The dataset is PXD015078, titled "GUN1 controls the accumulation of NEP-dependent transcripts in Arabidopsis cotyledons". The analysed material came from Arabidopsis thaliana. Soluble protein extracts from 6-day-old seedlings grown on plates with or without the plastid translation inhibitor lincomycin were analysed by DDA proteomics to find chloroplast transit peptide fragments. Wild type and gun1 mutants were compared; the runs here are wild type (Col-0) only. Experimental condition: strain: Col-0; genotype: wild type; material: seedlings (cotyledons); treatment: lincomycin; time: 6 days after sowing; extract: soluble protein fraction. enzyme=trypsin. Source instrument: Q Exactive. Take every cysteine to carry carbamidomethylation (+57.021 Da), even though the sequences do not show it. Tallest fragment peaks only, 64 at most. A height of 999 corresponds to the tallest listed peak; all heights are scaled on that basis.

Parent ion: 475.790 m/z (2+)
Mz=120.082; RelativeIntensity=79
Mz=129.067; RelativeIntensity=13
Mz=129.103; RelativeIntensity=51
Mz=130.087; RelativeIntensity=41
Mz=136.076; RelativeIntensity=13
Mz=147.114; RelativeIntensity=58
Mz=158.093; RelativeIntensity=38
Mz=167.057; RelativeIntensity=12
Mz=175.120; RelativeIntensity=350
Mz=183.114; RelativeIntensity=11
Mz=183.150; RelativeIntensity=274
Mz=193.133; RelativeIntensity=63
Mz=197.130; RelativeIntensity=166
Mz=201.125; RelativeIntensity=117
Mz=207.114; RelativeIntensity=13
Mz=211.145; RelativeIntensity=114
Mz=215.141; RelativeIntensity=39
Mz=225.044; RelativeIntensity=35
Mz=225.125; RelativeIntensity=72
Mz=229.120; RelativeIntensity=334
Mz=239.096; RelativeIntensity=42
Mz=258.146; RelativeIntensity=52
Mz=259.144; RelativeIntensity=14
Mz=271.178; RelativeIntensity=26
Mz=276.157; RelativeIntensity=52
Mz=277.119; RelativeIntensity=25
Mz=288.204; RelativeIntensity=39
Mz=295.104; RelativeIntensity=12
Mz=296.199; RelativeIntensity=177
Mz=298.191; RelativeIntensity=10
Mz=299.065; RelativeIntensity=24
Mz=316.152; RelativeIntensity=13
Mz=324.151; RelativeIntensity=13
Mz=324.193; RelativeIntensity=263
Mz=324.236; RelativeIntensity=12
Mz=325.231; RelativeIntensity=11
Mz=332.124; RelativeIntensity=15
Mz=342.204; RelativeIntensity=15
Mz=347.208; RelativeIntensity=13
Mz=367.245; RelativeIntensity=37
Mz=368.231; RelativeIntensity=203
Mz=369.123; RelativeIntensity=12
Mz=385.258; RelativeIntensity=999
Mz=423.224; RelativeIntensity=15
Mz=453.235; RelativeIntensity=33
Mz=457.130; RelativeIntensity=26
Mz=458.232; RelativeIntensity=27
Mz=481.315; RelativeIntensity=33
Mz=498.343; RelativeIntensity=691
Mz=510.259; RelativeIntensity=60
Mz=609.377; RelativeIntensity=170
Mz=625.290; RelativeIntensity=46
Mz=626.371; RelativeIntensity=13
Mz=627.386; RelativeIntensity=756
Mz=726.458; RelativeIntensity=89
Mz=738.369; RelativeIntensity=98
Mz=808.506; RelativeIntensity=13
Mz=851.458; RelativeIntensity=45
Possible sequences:
1. [Glu->pyro-Glu]-ELVELPLR (moderate, 75%)
Assignments:
175.120  y1 +R
288.204  y2 +L
385.258  y3 +P
498.343  y4 +L
627.386  y5 +E
726.458  y6 +V
225.125  b2 +[Glu->pyro-Glu]-EL
324.193  b3 +V
453.235  b4 +E
158.093  y1-NH3
271.178  y2-NH3
367.245  y3-H2O
368.231  y3-NH3
481.315  y4-NH3
609.377  y5-H2O
207.114  b2-H2O
197.130  a2
296.199  a3
183.150  internal LP-CO
201.125  internal VE-CO
211.145  internal LP
229.120  internal VE
342.204  internal LVE